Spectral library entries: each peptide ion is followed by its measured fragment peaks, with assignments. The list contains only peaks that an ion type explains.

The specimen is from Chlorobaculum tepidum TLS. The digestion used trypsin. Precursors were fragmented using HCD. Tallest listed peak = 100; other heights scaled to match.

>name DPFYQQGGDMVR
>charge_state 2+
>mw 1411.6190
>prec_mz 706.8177
m/z | Relative | Ion
---: | ---: | ---:
185.092 | 44.4 | a2
186.087 | 30.7 | internal-QG
213.087 | 59.6 | b2
342.144 | 17.3 | b3-H2O
360.156 | 76.3 | b3
405.228 | 45.1 | y3
634.298 | 66.4 | y6
745.332 | 21.1 | y7-NH3
762.356 | 66.6 | y7
873.387 | 43.0 | y8-NH3
890.415 | 88.6 | y8
1053.477 | 100.0 | y9
1200.546 | 41.8 | y10
How sure: high

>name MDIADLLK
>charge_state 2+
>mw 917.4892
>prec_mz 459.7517
m/z | Relative | Ion
---: | ---: | ---:
185.128 | 4.8 | internal-IA
199.180 | 25.8 | internal-LL-CO
201.123 | 25.1 | internal-DI-CO
219.080 | 36.8 | a2
227.175 | 12.3 | internal-LL
229.118 | 33.2 | internal-DI
242.186 | 6.0 | y2-H2O
247.074 | 58.5 | b2
260.197 | 43.7 | y2
300.155 | 84.3 | internal-DIA
342.202 | 8.2 | internal-DLL
360.159 | 4.8 | b3
373.281 | 31.9 | y3
413.239 | 23.7 | internal-IADL
415.182 | 49.5 | internal-DIAD
488.307 | 23.6 | y4
559.345 | 64.0 | y5
672.429 | 60.7 | y6
769.442 | 4.6 | y7-H2O
787.455 | 100.0 | y7
How sure: high

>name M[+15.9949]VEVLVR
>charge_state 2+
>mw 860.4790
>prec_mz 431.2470
m/z | Relative | Ion
---: | ---: | ---:
219.116 | 77.4 | a2
358.143 | 19.9 | b3-H2O
387.272 | 32.1 | y3
486.340 | 52.3 | y4
615.382 | 100.0 | y5
714.450 | 24.3 | y6
How sure: high

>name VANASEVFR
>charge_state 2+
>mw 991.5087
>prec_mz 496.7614
m/z | Relative | Ion
---: | ---: | ---:
186.087 | 14.9 | internal-AN
285.155 | 17.3 | b3
305.160 | 9.2 | y2-NH3
322.186 | 9.3 | y2
421.255 | 21.2 | y3
550.298 | 19.0 | y4
637.330 | 72.8 | y5
708.367 | 44.2 | y6
804.402 | 7.3 | y7-H2O
805.385 | 15.7 | y7-NH3
822.410 | 100.0 | y7
876.420 | 18.4 | y8-NH3
893.447 | 52.3 | y8
How sure: high